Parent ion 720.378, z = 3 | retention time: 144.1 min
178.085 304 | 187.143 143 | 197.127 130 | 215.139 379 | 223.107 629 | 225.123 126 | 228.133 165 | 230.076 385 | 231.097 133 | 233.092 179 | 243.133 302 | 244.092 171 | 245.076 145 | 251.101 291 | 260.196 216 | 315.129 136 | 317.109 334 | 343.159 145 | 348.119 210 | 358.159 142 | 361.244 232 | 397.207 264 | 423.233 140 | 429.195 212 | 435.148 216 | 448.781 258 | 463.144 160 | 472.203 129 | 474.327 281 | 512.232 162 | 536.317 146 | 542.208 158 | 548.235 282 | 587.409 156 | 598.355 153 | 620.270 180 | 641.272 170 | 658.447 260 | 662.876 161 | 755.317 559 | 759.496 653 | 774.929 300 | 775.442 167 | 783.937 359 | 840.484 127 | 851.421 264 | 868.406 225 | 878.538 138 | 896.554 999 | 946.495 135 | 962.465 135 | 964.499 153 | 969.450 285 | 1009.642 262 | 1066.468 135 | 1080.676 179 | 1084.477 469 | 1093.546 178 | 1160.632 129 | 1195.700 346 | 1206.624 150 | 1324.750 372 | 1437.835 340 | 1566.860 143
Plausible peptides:
1. YSDNLELEDAIHTAILTLK (high, 99%)
PTMs: none
Chemical formula: C96H155N23O33
Monoisotopic mass: 2158.1158 Da
Intensity explained: 67%
Bond coverage: 15 of 18
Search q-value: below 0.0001
Organism: Mytilus edulis
Precursor neutral mass: 2158.112 Da
Order not shown by the fragments: Y1-S2, D3-N4, L18-K19
Peak assignments:
- LT-CO internal, 187.143
- LT-H2O internal, 197.127
- LT internal, 215.139
- a2, 223.107
- LE-H2O internal, 225.123
- NL internal, 228.133
- DN internal, 230.076
- b2-H2O, 233.092
- LE internal, 243.133
- ED internal, 245.076
- b2, 251.101
- y2, 260.196
- SDN internal, 317.109
- DNL internal, 343.159
- b3-H2O, 348.119
- LED internal, 358.159
- y3, 361.244
- AIHT internal, 423.233
- LEDA internal, 429.195
- y8(2+), 448.781
- b4-NH3, 463.144
- DNLE internal, 472.203
- y4, 474.327
- y5, 587.409
- y11(2+), 598.355
- y6, 658.447
- y12(2+), 662.876
- y7, 759.496
- y14-H2O(2+), 774.929
- y14(2+), 783.937
- y15(2+), 840.484
- y8-H2O, 878.538
- y8, 896.554
- y17-NH3(2+), 946.495
- y9, 1009.642
- y10, 1080.676
- y11, 1195.700
- y12, 1324.750
- y13, 1437.835
- y14, 1566.860
Apparently also in the isolation window: SAFDQAITELDTLNEDSYK (3+), giving y3 397.207, y4 512.232, b6 620.270, y5 641.272, y6 755.317, y7 868.406, y8 969.450, y9 1084.477

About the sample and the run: Sampled organism(s): Mytilus edulis. Conditions of this sample: material: digestive gland mitochondria; extract: phosphoprotein enrichment; treatment: normoxic control. The digesting enzyme was trypsin. MS used: Q Exactive.